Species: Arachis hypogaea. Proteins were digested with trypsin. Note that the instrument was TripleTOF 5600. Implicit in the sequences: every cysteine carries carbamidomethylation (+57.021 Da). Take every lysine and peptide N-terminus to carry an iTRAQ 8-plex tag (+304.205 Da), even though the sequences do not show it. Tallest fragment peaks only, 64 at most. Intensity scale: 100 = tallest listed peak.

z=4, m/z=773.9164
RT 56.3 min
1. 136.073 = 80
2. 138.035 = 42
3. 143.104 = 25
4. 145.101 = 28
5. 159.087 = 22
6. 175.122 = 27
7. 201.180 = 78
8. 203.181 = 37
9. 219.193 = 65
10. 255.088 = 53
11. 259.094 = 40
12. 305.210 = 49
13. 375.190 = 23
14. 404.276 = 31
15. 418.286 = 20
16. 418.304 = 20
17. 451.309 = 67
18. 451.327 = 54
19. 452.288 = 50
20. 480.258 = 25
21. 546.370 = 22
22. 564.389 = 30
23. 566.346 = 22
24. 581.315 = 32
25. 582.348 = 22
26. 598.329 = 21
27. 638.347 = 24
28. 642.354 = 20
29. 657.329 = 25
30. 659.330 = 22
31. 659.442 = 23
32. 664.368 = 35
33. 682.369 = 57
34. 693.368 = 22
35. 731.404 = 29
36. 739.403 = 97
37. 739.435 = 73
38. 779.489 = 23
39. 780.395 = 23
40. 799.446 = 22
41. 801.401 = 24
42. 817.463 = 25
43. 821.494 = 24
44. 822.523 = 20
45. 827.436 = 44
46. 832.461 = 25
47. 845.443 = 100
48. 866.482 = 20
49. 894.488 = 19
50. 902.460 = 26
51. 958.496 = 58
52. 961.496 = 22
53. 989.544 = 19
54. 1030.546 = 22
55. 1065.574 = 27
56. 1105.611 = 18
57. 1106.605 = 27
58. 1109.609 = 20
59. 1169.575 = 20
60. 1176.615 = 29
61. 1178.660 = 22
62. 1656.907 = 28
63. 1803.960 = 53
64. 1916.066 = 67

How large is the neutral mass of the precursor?
It is 3091.636 Da, since (m/z − 1.00728) × 4 gives that value.

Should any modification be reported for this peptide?
No, none to report.

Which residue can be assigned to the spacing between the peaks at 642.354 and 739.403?
The spacing of 97.049 matches proline (P), whose residue mass is 97.053.

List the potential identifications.
* FETYIFALFNENQKPGPIAER	firm, 99%

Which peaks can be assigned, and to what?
{"175.122": "y1", "642.354": "y6", "739.403": "y7", "1656.907": "y12", "1803.960": "y13", "452.288": "b1", "581.315": "b2", "682.369": "b3", "845.443": "b4", "1176.615": "b7", "664.368": "b3-H2O", "827.436": "b4-H2O", "136.073": "Y immonium", "305.210": "intact tag"}

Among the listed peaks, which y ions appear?
y1, y6, y7, y12 and y13.

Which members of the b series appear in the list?
b1, b2, b3, b4 and b7.

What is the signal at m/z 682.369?
The ion b3 gives the peak at m/z 682.369; it corresponds to the first 3 residues (FET), charge 1+.

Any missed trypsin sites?
None were missed.